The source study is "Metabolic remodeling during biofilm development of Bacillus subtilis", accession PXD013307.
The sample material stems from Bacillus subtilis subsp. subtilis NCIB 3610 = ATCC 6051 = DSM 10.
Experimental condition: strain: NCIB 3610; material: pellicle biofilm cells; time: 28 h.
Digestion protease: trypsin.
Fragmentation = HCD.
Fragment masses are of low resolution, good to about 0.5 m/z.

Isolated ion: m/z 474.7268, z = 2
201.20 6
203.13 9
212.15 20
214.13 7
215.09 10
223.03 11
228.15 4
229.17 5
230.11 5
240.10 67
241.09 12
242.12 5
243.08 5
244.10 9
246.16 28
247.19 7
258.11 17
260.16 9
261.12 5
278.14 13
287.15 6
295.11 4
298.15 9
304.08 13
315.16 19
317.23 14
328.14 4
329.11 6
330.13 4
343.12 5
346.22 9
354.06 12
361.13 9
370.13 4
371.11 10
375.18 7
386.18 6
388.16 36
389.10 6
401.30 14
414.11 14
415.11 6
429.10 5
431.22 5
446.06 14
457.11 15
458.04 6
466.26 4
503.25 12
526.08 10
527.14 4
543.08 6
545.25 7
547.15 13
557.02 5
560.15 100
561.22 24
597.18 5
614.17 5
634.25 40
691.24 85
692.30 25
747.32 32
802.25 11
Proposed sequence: EQMGDAAVK (99%)
Molecular formula: C38H65N11O15S
Bonds covered: 7 of 8
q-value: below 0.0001
Protein: Biotin carboxylase 1 (accC1, P49787)
Organism: Bacillus subtilis
Annotated peaks:
ion	m/z
y2-H2O	228.15
y2-NH3	229.17
b2-H2O	240.10
y2	246.16
b2	258.11
y3	317.23
y7^2	346.22
a3	361.13
b3-H2O	371.11
y4	388.16
b4-NH3	429.10
b4	446.06
y5	503.25
y6	560.15
b6-H2O	614.17
y7	691.24
y7 iso1	692.30
b8	802.25